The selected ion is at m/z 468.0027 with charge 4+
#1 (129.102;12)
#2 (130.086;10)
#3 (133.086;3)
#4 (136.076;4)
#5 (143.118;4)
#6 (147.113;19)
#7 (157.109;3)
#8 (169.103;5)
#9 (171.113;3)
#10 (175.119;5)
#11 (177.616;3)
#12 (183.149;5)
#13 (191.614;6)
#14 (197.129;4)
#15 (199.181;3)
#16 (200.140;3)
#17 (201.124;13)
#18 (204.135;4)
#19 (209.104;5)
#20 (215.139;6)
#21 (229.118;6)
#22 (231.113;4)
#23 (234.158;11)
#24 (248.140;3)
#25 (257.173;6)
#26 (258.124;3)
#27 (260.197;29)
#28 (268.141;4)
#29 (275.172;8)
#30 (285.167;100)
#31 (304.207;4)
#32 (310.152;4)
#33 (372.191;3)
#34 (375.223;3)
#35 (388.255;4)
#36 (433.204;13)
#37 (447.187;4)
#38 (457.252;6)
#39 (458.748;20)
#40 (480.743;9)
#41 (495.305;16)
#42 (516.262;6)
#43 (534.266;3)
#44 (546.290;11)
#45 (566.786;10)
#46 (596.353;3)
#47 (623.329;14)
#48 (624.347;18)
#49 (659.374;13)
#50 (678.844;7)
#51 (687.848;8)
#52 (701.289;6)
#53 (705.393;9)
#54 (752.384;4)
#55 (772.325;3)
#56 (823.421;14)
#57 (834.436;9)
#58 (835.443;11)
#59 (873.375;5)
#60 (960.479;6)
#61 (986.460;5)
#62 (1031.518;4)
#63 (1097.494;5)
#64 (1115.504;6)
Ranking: {"RQPLELTAHAETFDIK": "very strong"}
Molecular formula: C83H133N23O26 | Monoisotopic mass: 1867.9792 Da | Precursor mass error: +1.3 ppm | Share of listed intensity explained: 60% | Cleavages seen: 12 of 15 | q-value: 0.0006 | Organism: Cupriavidus necator | Cleavage: one end was not made by the enzyme
Fragment ions: y1-H2O = 129.102, y1-NH3 = 130.086, y1 = 147.113, b3++ = 191.614, int. LT-H2O = 197.129, int. DI-CO = 201.124, int. AH = 209.104, int. LT = 215.139, int. DI = 229.118, a2 = 257.173, y2 = 260.197, b2-NH3 = 268.141, b2 = 285.167, int. TAH = 310.152, y3 = 375.223, y8++ = 480.743, b4 = 495.305, y9++ = 516.262, y10++ = 566.786, a5 = 596.353, b5 = 624.347, y12-H2O++ = 678.844, y12++ = 687.848, y6 = 752.384, y7 = 823.421, y8 = 960.479, y9 = 1031.518

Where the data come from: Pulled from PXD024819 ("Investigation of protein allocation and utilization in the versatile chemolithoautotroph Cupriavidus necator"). The sample derives from Cupriavidus necator H16. Sample details: strain: H16 (DSM 428); genome: GCA_000009285.2; material: whole cells; setting: chemostat steady state; medium: minimal medium, ammonium limitation (fructose carbon source); dilution rate: 0.25 per hour. Protein digestion was performed with trypsin. The spectra come from Q Exactive HF, and fragmentation was by HCD.